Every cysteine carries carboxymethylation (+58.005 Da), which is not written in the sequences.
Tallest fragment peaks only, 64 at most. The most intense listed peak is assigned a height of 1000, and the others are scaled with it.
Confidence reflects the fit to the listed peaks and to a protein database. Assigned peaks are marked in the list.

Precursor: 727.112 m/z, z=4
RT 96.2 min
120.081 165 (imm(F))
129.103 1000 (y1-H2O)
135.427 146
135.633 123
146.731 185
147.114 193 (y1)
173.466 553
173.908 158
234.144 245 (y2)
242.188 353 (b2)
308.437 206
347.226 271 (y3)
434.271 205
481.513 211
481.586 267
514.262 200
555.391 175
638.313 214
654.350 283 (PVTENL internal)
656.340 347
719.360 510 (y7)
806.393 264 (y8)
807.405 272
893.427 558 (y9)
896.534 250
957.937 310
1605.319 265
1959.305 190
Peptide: IKPVTENLVLSSHTGFCQSSGDEALSK
Estimated probability: 0.90
PTMs: only the fixed ones
Theoretical neutral mass: 2904.4175 Da
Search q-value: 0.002
From protein: Transcriptional regulator ATRX (ATRX, P46100)
Protein positions: 1226-1252
Organism: Homo sapiens
Order taken from the database: I1-K2, P3-Q18, G21-A24

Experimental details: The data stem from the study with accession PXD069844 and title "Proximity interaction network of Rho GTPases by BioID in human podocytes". Sample organism: Homo sapiens. Sample details: material: immortalized podocytes, streptavidin pulldown; treatment: BioID bait Rac1; genotype: wild type. The peptides come from proteins digested with trypsin. Instrument: Orbitrap Fusion.